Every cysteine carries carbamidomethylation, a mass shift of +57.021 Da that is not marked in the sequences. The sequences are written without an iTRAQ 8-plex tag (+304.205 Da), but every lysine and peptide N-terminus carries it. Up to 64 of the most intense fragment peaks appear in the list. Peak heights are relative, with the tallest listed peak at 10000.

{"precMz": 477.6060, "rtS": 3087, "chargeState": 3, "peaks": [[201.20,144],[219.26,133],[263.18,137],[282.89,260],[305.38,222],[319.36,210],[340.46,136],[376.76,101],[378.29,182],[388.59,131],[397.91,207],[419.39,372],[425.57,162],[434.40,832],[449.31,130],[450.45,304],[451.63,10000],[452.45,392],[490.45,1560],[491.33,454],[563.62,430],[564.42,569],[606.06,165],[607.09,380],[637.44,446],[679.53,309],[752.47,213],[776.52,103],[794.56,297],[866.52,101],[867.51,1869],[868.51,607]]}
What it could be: {"NAFDDLK": "confident, 99%"}
Molecular formula: C50[13C]14H103N15[15N]2O19; Error: -4.5 ppm; Explained intensity: 85%; Backbone bonds with an ion: 6 of 6; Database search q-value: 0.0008; Order not fixed by the main ion series: none
Fragment ions: 282.89 is y_2(2+) | 397.91 is y_4(2+) | 419.39 is b_1 | 434.40 is b_5(2+) or y_1-17 | 451.63 is y_1 | 452.45 is y_1 M+1 | 490.45 is b_2 | 491.33 is b_2 M+1 | 564.42 is y_2 | 637.44 is b_3 | 679.53 is y_3 | 752.47 is b_4 | 794.56 is y_4 | 867.51 is b_5 | 868.51 is b_5 M+1

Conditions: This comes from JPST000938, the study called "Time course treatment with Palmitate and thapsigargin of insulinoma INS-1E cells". Sample organism: Rattus rattus. Experimental condition: material: INS-1E insulinoma cells; strain: INS-1E. Digestion was done with trypsin. Measured on LTQ Orbitrap Velos (CID). Expect fragment mass errors of up to 0.5 m/z.